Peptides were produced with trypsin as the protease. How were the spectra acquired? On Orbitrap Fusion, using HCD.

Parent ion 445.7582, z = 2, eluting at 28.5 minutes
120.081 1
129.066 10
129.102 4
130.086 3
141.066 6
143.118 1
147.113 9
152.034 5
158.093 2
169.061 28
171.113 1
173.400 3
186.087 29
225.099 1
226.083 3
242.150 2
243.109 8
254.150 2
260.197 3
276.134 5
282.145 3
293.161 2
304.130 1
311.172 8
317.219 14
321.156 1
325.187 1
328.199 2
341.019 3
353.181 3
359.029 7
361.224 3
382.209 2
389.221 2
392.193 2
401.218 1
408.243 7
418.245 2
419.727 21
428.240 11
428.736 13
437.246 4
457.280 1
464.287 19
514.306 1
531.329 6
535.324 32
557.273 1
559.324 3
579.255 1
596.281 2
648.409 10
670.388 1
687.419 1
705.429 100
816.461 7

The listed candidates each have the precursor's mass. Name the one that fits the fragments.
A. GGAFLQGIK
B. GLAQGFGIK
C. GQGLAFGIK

C = GQGLAFGIK. Match counts for b and y ions: 5 for A, 7 for B and 9 for C.

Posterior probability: 0.99
Explained peaks: immonium F (120.081) | y1-H2O (129.102) | y1-NH3 (130.086) | int GL-CO (143.118) | y1 (147.113) | a2 (158.093) | b2-NH3 (169.061) | int GL (171.113) | b2 (186.087) | b3-H2O (225.099) | b3-NH3 (226.083) | int GLA (242.150) | b3 (243.109) | y2 (260.197) | int AFG (276.134) | y3 (317.219) | int GLAF (389.221) | parent-NH3²⁺ (437.246) | y4 (464.287) | y5 (535.324) | b6-NH3 (557.273) | y6 (648.409) | y7 (705.429) | y8-NH3 (816.461)